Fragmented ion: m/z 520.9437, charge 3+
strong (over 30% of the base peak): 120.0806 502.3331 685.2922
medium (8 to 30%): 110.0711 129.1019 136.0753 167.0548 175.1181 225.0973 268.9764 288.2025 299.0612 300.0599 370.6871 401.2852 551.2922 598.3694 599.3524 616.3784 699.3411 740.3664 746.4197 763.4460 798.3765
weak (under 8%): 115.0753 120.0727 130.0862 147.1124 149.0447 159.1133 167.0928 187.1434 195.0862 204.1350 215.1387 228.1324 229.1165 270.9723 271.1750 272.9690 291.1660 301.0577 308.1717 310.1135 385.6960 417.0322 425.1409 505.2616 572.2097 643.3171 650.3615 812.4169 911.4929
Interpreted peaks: 175.1181 -> y1+ +R, 288.2025 -> y2+ +I, 401.2852 -> y3+ +I, 502.3331 -> y4+ +T, 616.3784 -> y5+ +N, 763.4460 -> y6+ +F, 229.1165 -> b2+ +LD, 685.2922 -> b6+, 798.3765 -> b7+ +L, 271.1750 -> y2-NH3+, 598.3694 -> y5-H2O+, 599.3524 -> y5-NH3+, 746.4197 -> y6-NH3+, 167.0928 -> GH-CO internal, 187.1434 -> TI-CO internal, 195.0862 -> GH internal, 215.1387 -> TI internal, 310.1135 -> DGH internal, 425.1409 -> DGHD internal, 110.0711 -> imm. H, 120.0806 -> imm. F
Putative IDs: {"LDGHDFLFNTIIR": "high"}
Molecular formula: C72H109N19O20; Calculated monoisotopic mass: 1559.8096 Da; Intensity explained: 53%; Bonds covered: 8 of 12; From protein: 26S proteasome regulatory subunit RPN14 (RPN14, P53196); Position in protein: 73-85; Organism: Saccharomyces cerevisiae; Measured neutral mass: 1559.809 Da

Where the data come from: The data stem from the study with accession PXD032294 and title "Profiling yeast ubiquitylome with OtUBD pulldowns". The sample analysed here came from Saccharomyces cerevisiae. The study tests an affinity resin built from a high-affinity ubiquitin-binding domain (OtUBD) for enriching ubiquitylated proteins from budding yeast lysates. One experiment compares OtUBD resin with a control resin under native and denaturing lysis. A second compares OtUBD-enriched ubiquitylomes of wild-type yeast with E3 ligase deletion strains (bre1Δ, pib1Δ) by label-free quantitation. Sample details: material: whole cell lysate, affinity pulldown eluate; medium: YPD; time: mid-exponential phase. The proteins underwent trypsin digestion. Instrument = Q Exactive.